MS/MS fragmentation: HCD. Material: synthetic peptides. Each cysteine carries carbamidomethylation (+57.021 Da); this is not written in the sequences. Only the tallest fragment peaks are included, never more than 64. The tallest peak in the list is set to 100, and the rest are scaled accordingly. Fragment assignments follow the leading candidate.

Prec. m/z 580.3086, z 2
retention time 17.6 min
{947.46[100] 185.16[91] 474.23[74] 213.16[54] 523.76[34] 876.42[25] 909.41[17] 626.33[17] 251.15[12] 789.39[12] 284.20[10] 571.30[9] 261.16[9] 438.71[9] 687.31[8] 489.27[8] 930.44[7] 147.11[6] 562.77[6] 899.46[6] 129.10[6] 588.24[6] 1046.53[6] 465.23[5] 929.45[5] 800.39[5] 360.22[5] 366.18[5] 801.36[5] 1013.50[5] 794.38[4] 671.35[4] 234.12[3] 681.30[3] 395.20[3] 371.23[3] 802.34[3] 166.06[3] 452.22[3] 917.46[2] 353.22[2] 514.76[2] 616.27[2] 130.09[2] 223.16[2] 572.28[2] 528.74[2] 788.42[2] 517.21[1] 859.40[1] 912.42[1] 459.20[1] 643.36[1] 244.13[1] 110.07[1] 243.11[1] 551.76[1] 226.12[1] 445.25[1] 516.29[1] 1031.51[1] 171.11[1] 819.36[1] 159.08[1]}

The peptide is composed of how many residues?
10 residues in total.

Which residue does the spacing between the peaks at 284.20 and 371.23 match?
The peaks are 87.03 apart, matching serine (S) with residue mass 87.03.

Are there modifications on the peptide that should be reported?
Modifications to report: none.

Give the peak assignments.
147.11 y1 +K, 261.16 y2 +N, 360.22 y3 +V, 489.27 y4 +E, 626.33 y5 +H, 789.39 y6 +Y, 395.20 y6(2+), 876.42 y7 +S, 438.71 y7(2+), 947.46 y8 +A, 474.23 y8(2+), 1046.53 y9 +V, 523.76 y9(2+), 213.16 b2 +LV, 284.20 b3 +A, 371.23 b4 +S, 671.35 b6 +YH, 800.39 b7 +E, 899.46 b8 +V, 1013.50 b9 +N, 129.10 y1-18, 130.09 y1-17, 244.13 y2-17, 859.40 y7-17, 929.45 y8-18, 930.44 y8-17, 465.23 y8-18(2+), 514.76 y9-18(2+), 353.22 b4-18, 516.29 b5-18, 185.16 a2, 571.30 parent-18(2+), 159.08 int AS, 171.11 int VA, 366.18 int HEV, 459.20 int ASYH, 517.21 int SYHE, 110.07 imm H

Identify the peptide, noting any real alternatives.
* LVASYHEVNK - 99%

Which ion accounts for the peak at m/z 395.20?
The peak at m/z 395.20 comes from y6(2+), that is, the last 6 residues (YHEVNK), charge 2+.

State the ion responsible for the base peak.
m/z 947.46 is labelled y8, which refers to the last 8 residues (ASYHEVNK), charge 1+.

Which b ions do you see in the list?
b2, b3, b4, b6, b7, b8 and b9.